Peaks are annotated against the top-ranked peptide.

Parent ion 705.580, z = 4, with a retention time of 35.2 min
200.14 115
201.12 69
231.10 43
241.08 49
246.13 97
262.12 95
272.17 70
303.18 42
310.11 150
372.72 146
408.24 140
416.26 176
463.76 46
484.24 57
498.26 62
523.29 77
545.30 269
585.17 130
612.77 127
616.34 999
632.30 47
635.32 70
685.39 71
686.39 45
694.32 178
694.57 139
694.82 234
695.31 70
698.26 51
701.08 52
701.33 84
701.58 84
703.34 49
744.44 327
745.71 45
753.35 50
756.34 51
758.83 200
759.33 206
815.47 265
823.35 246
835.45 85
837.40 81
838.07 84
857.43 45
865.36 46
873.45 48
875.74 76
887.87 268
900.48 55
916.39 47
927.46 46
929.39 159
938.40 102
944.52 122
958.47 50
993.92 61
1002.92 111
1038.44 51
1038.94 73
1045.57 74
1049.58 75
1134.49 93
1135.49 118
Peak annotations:
303.18  y2+ +QR
416.26  y3+ +L
545.30  y4+ +E
616.34  y5+ +A
744.44  y6+ +K
372.72  y6++
815.47  y7+ +A
408.24  y7++
944.52  y8+ +E
1045.57  y9+ +T
523.29  y9++
745.71  y18+++
837.40  y20+++ +C(+57.02)D
875.74  y21+++ +D
310.11  b2+ +(+57.02)-HD
585.17  b4+ +C(+57.02)D
698.26  b5+ +L
612.77  b9++
694.32  b10++ +Y
758.83  b11++ +E
823.35  b12++ +E
887.87  b13++ +E
938.40  b14++ +T
1002.92  b15++ +E
1038.44  b16++ +A
463.76  y8-H2O++
929.39  b14-H2O++
993.92  b15-H2O++
701.08  precursor-H2O++++
701.33  precursor-NH3++++
200.14  internal AK
231.10  internal ET
694.82  b10++ iso1
701.58  precursor-NH3++++ iso1
759.33  b11++ iso1
1038.94  b16++ iso1
What it could be:
* (+57.02)-HDC(+57.02)DLLREQYEEETEAKAELQR 60%
* H(+57.02)DC(+57.02)DLLREQYEEETEAKAELQR 25%
Precursor neutral mass: 2818.291 Da

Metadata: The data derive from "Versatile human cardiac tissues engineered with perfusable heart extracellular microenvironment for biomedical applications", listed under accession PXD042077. Organism: Sus scrofa domesticus. The sample: material: decellularized heart extracellular matrix hydrogel. For digestion, trypsin was used. Data were collected with HCD fragmentation on Q Exactive HF.